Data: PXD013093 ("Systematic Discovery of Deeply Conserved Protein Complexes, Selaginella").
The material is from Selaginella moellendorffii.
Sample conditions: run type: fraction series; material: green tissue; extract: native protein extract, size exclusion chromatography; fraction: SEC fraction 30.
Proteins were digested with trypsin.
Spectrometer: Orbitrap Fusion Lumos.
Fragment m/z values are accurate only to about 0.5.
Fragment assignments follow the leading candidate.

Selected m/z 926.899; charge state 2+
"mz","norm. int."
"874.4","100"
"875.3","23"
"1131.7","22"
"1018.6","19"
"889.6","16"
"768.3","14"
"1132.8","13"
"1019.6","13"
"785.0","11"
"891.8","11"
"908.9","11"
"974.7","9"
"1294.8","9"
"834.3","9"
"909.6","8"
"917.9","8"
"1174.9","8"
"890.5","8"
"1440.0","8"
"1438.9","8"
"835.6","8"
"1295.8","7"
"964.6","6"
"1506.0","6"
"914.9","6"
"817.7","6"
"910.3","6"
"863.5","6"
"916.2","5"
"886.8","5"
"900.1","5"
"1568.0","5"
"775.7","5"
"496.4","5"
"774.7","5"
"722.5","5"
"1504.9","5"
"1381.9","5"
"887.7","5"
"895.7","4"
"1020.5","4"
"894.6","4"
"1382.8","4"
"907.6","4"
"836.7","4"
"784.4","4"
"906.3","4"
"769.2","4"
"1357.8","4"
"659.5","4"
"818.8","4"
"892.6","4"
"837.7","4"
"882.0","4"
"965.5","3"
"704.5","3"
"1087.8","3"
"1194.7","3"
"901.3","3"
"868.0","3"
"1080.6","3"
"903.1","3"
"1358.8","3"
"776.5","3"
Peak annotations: y4 = 496.4, y5 +Y = 659.5, y7 +DD = 889.6, y8 +E = 1018.6, y9 +L = 1131.7, y10 +Y = 1294.8, y11 +S = 1381.9, y12 +G = 1438.9, y14^2 +VE = 834.3, b7 = 722.5, b8 +L = 835.6, b9 +E = 964.6, b11 +DD = 1194.7, b12 +Y = 1357.8, b13 +F = 1504.9, b7-18 = 704.5, b8-18 = 817.7, p-18^2 = 917.9, b8-18+i = 818.8, b8+i = 836.7, y7+i = 890.5, b9+i = 965.5, y8+i = 1019.6, y9+i = 1132.8, y10+i = 1295.8, b12+i = 1358.8, y11+i = 1382.8, y12+i = 1440.0
Top candidate: DAVEGSYLEDDYFSSR
Match confidence: 99%
Alternatives: nothing close
Chemical formula: C80H113N19O32
Calculated monoisotopic mass: 1851.7799 Da
Bond coverage: 10 of 15
Protein: Aspergillus nuclease S1 (SELMODRAFT_95358, D8RKB6)
Protein positions: 238-253
Species: Selaginella moellendorffii
Residues the ladder does not order: D1-A2, V3-E4, S14-R16